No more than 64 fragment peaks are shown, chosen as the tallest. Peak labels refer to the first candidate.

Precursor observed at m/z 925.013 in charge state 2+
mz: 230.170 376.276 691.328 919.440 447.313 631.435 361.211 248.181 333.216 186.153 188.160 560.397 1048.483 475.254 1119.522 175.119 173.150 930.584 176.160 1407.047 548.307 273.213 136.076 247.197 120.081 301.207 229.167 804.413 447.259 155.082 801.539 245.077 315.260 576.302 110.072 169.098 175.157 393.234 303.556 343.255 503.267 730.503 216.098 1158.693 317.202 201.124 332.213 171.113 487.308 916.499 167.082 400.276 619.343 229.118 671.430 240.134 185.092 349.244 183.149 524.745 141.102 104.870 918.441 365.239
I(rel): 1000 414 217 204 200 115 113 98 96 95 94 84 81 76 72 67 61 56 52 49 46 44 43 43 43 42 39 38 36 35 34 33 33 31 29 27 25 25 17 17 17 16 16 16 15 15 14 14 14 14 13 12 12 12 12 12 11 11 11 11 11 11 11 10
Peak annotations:
- int. AV, 171.113
- int. DL-CO, 201.124
- int. NT, 216.098
- int. DL, 229.118
- cleaved tag, 230.170
- int. DE, 245.077
- a(1), 333.216
- b(1), 361.211
- y(1), 376.276
- a(2), 447.259
- y(2), 447.313
- b(2), 475.254
- a(3), 548.307
- y(3), 560.397
- b(3), 576.302
- y(4), 631.435
- b(4), 691.328
- y(5), 730.503
- y(6), 801.539
- b(5), 804.413
- precursor-NH3^2, 916.499
- b(6), 919.440
- y(7), 930.584
- b(7), 1048.483
- b(8), 1119.522
- y(9), 1158.693
Peptide: [+229.1629]-MNTDLDEAVALAK[+229.1629]
Assignment confidence: 99%
PTMs: a TMT 6/10/11-plex tag on the N-terminus and a TMT 6/10/11-plex tag on K13
Elemental formula: C74[13C]8H139N17[15N]2O26S
Matched intensity: 72%
Bonds covered: 12 of 12
Protein match: Triosephosphate isomerase (TIM, R1CNI7)
Position in protein: 13-25
Neutral mass: 1848.011 Da

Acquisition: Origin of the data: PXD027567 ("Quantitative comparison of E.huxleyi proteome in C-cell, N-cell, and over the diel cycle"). organism=Emiliania huxleyi. The proteins underwent trypsin digestion. For these measurements the instrument was Q Exactive HF and fragmentation was done by HCD.